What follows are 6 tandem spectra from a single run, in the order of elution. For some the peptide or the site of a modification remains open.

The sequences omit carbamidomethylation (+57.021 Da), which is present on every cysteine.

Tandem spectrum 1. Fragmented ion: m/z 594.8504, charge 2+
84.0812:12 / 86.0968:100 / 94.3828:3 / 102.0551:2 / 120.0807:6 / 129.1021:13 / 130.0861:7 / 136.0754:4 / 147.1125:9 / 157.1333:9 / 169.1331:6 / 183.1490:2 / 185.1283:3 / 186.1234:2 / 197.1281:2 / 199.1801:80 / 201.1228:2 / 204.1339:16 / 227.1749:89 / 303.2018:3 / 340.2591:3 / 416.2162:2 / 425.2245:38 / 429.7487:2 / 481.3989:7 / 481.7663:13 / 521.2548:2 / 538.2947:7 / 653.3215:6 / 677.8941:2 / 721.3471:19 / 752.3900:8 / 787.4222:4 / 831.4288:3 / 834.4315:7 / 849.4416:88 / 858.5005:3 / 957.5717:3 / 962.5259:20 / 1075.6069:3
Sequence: LLLPVDNVVGK + a sodium ion in place of a proton (+21.982 Da) (site open) (0.90)
From protein: Phosphoglycerate kinase (pgk, A3DBQ0)
Fragment annotation: K-NH3 immonium at 84.0812; L/I immonium at 86.0968; y(1)-H2O at 129.1021; y(1)-NH3 at 130.0861; y(1) at 147.1125; int. PV-CO at 169.1331; y(2)-H2O at 186.1234; int. PV at 197.1281; a(2) at 199.1801; y(2) at 204.1339; b(2) at 227.1749; y(3) at 303.2018; b(3) at 340.2591; y(8)-H2O++ at 416.2162; y(8)++ at 425.2245; y(9)++ at 481.7663; y(6) at 653.3215; y(7) at 752.3900; y(8)-H2O at 831.4288; y(8) at 849.4416; y(9) at 962.5259; y(10) at 1075.6069

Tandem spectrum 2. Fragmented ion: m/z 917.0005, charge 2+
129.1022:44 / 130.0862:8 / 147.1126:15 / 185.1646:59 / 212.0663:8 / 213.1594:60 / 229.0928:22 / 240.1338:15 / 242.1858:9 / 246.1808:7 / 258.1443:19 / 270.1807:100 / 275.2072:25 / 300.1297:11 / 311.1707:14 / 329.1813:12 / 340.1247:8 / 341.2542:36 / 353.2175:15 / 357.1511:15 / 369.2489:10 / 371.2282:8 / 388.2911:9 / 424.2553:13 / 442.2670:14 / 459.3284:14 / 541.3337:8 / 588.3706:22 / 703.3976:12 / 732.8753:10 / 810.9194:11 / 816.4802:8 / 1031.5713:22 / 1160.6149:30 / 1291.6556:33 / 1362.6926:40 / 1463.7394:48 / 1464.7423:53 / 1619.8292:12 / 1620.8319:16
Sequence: VLGVTAMENTLDEAIKK selected as M+1 (0.99)
Modified residues: none; Molecular formula: C79H138N20O27S; Calculated monoisotopic mass: 1830.9761 Da; Bonds covered: 14 of 16; From protein: Phosphoribosylamine--glycine ligase (purD, A3DEU8); Residues whose order the peaks leave open: V1-L2, N9-T10
Fragment annotation: y(1)-H2O at 129.1022; y(1)-NH3 at 130.0862; y(1) at 147.1126; a(2) at 185.1646; b(2) at 213.1594; int. GVT-H2O at 240.1338; a(3) at 242.1858; int. GVT at 258.1443; b(3) at 270.1807; y(2) at 275.2072; int. NTL-H2O at 311.1707; int. NTL at 329.1813; a(4) at 341.2542; b(4) at 369.2489; int. LGVT at 371.2282; y(3) at 388.2911; int. EAIK at 442.2670; y(4) at 459.3284; b(6) at 541.3337; y(5) at 588.3706; y(6) at 703.3976; y(7) at 816.4802; y(9) at 1031.5713; y(10) at 1160.6149; y(11) at 1291.6556; y(12) at 1362.6926; y(13) at 1463.7394; y(13) M+1 at 1464.7423; y(15) at 1619.8292; y(15) M+1 at 1620.8319

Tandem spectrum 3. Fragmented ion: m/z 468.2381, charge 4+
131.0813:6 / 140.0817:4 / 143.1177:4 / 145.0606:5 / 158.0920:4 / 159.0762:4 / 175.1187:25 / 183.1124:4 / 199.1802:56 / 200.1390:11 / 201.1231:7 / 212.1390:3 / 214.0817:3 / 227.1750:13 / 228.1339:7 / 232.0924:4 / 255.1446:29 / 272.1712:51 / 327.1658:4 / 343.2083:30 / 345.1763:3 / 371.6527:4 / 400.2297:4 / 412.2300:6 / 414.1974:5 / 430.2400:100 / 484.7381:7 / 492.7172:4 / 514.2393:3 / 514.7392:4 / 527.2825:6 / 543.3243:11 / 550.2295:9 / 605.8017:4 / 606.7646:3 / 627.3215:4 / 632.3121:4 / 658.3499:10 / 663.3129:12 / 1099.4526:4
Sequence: LISGSFGGINLEDISAPR, carrying an aluminium ion in place of three protons (+23.958 Da) at an undetermined site (0.35); or another sequence or form (0.65)
Fragment annotation: int. SA-CO at 131.0813; int. SG at 145.0606; y(1)-NH3 at 158.0920; int. SA at 159.0762; y(1) at 175.1187; int. IS-H2O at 183.1124; a(2) at 199.1802; int. IN-CO at 200.1390; int. IS at 201.1231; int. SGS-H2O at 214.0817; b(2) at 227.1750; int. IN at 228.1339; int. SGS at 232.0924; y(2)-NH3 at 255.1446; y(2) at 272.1712; y(3) at 343.2083; int. ISGS at 345.1763; y(4)-H2O at 412.2300; y(4) at 430.2400; y(5) at 543.3243; y(6) at 658.3499

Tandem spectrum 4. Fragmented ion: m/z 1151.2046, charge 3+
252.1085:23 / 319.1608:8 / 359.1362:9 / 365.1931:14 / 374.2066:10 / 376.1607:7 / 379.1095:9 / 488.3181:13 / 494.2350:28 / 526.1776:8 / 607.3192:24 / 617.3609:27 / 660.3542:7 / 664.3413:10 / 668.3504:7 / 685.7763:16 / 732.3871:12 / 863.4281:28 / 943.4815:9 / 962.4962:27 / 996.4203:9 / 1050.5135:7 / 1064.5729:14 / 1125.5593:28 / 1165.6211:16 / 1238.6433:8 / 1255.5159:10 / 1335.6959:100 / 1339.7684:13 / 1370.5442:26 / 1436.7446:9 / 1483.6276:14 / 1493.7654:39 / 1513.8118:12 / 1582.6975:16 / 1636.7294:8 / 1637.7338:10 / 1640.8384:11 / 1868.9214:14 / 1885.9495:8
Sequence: NHLEIGGCDCVDLVNNFGTPLYVMDESLIR selected as M+1 (0.80); or NHLEIGGCDCVDLVNN[Deamidated]FGTPLYVMDESLIR (0.10); or NHLEIGGCDCVDLVN[Deamidated]NFGTPLYVMDESLIR (0.10)
From protein: Diaminopimelate decarboxylase (lysA, A3DD89)
Fragment annotation for the leading candidate: b(2) at 252.1085; b(3) at 365.1931; int. PLY at 374.2066; int. NNF at 376.1607; y(4) at 488.3181; b(4) at 494.2350; b(5) at 607.3192; y(5) at 617.3609; b(6) at 664.3413; y(11)++ at 668.3504; b(12)++ at 685.7763; y(6) at 732.3871; y(7) at 863.4281; y(8) at 962.4962; b(9) at 996.4203; y(9) at 1125.5593; y(10) at 1238.6433; b(11) at 1255.5159; y(11) at 1335.6959; b(12) at 1370.5442; y(12) at 1436.7446; b(13) at 1483.6276; y(13) at 1493.7654; b(14) at 1582.6975; y(14) at 1640.8384; y(16) at 1868.9214

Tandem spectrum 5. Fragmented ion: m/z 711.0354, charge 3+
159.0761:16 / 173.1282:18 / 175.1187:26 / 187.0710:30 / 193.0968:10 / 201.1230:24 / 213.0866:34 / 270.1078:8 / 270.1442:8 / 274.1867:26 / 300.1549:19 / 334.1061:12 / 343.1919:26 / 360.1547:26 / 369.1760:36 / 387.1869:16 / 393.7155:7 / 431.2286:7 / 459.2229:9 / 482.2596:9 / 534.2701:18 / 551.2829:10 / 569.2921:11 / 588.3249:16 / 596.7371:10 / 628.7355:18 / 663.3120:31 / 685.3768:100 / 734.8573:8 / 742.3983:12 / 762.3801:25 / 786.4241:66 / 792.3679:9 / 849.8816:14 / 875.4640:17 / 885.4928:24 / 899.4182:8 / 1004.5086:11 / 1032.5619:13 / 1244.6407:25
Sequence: DAISLSIGEPDFVTPWNIR selected as M+1 (0.99)
Modified residues: none; Molecular formula: C97H148N24O30; Calculated monoisotopic mass: 2129.0793 Da; Bonds covered: 10 of 18; From protein: Aminotransferase (Cthe_0363, A3DCC2); Residues whose order the peaks leave open: D1-A2, L5-E9, P10-D11, W16-I18
Fragment annotation: a(2) at 159.0761; int. IS-CO at 173.1282; y(1) at 175.1187; b(2) at 187.0710; int. IS at 201.1230; int. PD at 213.0866; b(3) at 300.1549; y(5)++ at 343.1919; int. PDF at 360.1547; b(4)-H2O at 369.1760; b(4) at 387.1869; y(6)++ at 393.7155; int. PDFV at 459.2229; b(5)-H2O at 482.2596; b(6)-H2O at 569.2921; y(4) at 588.3249; y(5) at 685.3768; y(6) at 786.4241; y(7) at 885.4928; y(8) at 1032.5619; y(10) at 1244.6407

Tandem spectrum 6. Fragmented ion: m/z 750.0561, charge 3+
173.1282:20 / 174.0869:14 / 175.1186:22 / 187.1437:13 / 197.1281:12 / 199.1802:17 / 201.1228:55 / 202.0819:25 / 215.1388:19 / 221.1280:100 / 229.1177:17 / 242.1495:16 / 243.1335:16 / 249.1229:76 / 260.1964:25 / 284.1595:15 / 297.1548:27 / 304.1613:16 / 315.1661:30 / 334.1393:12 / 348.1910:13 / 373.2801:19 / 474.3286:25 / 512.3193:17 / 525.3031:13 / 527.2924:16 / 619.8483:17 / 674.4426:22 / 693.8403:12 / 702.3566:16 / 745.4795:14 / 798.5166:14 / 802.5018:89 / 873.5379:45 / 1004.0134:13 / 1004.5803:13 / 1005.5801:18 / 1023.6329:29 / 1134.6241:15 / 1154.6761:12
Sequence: TFVGEFMTSIEMAGASITLLK selected as M+2 (0.99)
Modified residues: none; Molecular formula: C101H164N22O31S2; Calculated monoisotopic mass: 2245.1374 Da; Bonds covered: 10 of 20; From protein: phosphoenolpyruvate--glycerone phosphotransferase (dhaK, F4LVR8); Residues whose order the peaks leave open: T1-F2, G4-E11, S16-I17, L20-K21
Fragment annotation: int. SI-CO at 173.1282; y(3)++ at 187.1437; int. IT-H2O at 197.1281; int. SI at 201.1228; int. IT at 215.1388; a(2) at 221.1280; int. IE at 243.1335; b(2) at 249.1229; y(2) at 260.1964; int. GEF at 334.1393; b(3) at 348.1910; y(3) at 373.2801; y(4) at 474.3286; y(6) at 674.4426; y(7) at 745.4795; y(8) at 802.5018; y(9) at 873.5379; y(10) at 1004.5803; y(10) M+1 at 1005.5801

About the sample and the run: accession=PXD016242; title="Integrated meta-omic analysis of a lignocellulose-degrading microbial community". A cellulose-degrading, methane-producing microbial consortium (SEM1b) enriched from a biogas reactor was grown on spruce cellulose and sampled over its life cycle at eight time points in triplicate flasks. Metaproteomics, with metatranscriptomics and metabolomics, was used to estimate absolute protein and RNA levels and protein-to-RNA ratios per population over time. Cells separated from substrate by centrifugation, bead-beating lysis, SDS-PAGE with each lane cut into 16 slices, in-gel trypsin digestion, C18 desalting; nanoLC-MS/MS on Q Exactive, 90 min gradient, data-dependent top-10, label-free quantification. Conditions of this sample: organism: SEM1b microbial consortium (Ruminiclostridium thermocellum, Coprothermobacter proteolyticus, Methanothermobacter thermautotrophicus and others); material: cells from culture; medium: spruce cellulose medium; time: 18 h. Proteolysis: trypsin. Instrument and fragmentation method: Q Exactive, HCD.